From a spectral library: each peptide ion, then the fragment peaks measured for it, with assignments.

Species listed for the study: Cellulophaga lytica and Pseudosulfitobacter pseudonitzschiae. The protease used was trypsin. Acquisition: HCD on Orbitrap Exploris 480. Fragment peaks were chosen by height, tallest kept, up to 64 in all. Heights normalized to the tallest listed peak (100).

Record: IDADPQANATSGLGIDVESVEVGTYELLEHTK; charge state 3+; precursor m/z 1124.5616
{103.179, 7.4}|{139.448, 7.3}|{151.737, 8.2}|{187.109, 12.1} <int. SV>|{201.124, 11.5} <a2>|{226.120, 17.0} <int. PQ>|{229.118, 37.7} <b2>|{248.160, 10.4} <y2>|{286.140, 8.4} <int. GID>|{297.156, 15.8} <int. PQA>
{298.141, 11.0}|{300.157, 11.4} <b3>|{315.052, 7.9}|{385.218, 17.3} <y3>|{413.167, 9.5}|{415.181, 52.3} <b4>|{514.259, 23.7} <y4>|{595.810, 24.5} <y10(2+)>|{627.340, 18.4} <y5>|{640.297, 24.8} <b6>
{645.341, 9.3} <y11(2+)>|{711.334, 47.1} <b7>|{712.856, 10.8}|{740.432, 8.7} <y6>|{811.393, 8.7}|{825.374, 20.9} <b8>|{869.470, 16.5} <y7>|{896.422, 18.7} <b9>|{980.816, 13.2}|{981.492, 12.2}
{986.502, 28.1}|{997.450, 10.5} <b10>|{1032.535, 21.2} <y8>|{1046.575, 11.3}|{1059.533, 14.6} <y19(2+)>|{1116.054, 11.6} <y20(2+)>|{1128.630, 9.8}|{1133.577, 17.4} <y9>|{1144.589, 12.5} <y21(2+)>|{1172.595, 14.9} <y10-H2O>
{1188.097, 13.5} <y22(2+)>|{1188.616, 11.4}|{1190.607, 100.0} <y10>|{1238.620, 27.0} <y23(2+)>|{1239.607, 12.7}|{1274.659, 20.4}|{1289.683, 33.5} <y11>|{1290.667, 17.9}|{1311.625, 14.6} <b14>|{1322.700, 13.3}
{1331.677, 21.0}|{1336.165, 9.3}|{1366.704, 11.5} <y26(2+)>|{1367.170, 17.2}|{1418.723, 54.1} <y12>|{1479.236, 33.1} <y28(2+)>|{1479.760, 45.9}|{1604.813, 16.7} <y14>|{1733.901, 14.2}
Certainty: 0.99

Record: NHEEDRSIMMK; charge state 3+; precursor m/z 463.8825
{104.053, 13.6} <Imm-M>|{110.072, 2.6} <Imm-H>|{120.081, 2.0}|{129.102, 65.9} <y1-H2O>|{130.086, 10.3} <y1-NH3>|{136.076, 6.0}|{143.117, 4.9}|{147.113, 17.9} <y1>|{155.082, 3.0}|{171.113, 3.4}
{175.119, 14.7}|{183.113, 2.8}|{199.180, 4.3}|{200.140, 37.3}|{214.156, 2.4}|{228.135, 8.8}|{235.083, 4.8} <b2-NH3>|{252.109, 6.2} <b2>|{252.170, 3.9}|{278.153, 18.3} <y2>
{294.182, 5.6}|{341.700, 2.4}|{350.211, 17.9}|{379.743, 2.9}|{411.744, 5.4}|{425.868, 6.6} <y10(3+)>|{429.197, 3.1}|{444.200, 3.6}|{446.526, 2.5}|{447.203, 2.8}
{452.530, 10.7}|{454.762, 3.1}|{455.270, 17.3}|{458.204, 7.6} <prec-NH3(3+)>|{474.267, 4.6}|{477.225, 5.2}|{482.220, 2.1} <b8-H2O(2+)>|{482.713, 2.5} <b8-NH3(2+)>|{491.225, 5.3} <b8(2+)>|{499.724, 2.2}
{536.781, 2.1}|{538.782, 2.5}|{539.721, 2.6}|{548.231, 2.4} <b9-NH3(2+)>|{554.294, 2.3}|{556.740, 4.9} <b9(2+)>|{569.767, 5.8} <y9(2+)>|{571.321, 100.0}|{573.317, 2.8}|{601.326, 2.6}
{602.287, 2.0}|{603.288, 2.2}|{615.394, 2.5}|{638.297, 2.5} <y10(2+)>|{645.391, 3.6}|{646.829, 2.7}|{686.431, 8.9}|{699.415, 32.1}|{701.407, 4.0}|{702.381, 2.5}
{713.372, 2.3}|{758.477, 6.4}|{798.453, 4.4}|{861.382, 2.9}
Certainty: 0.99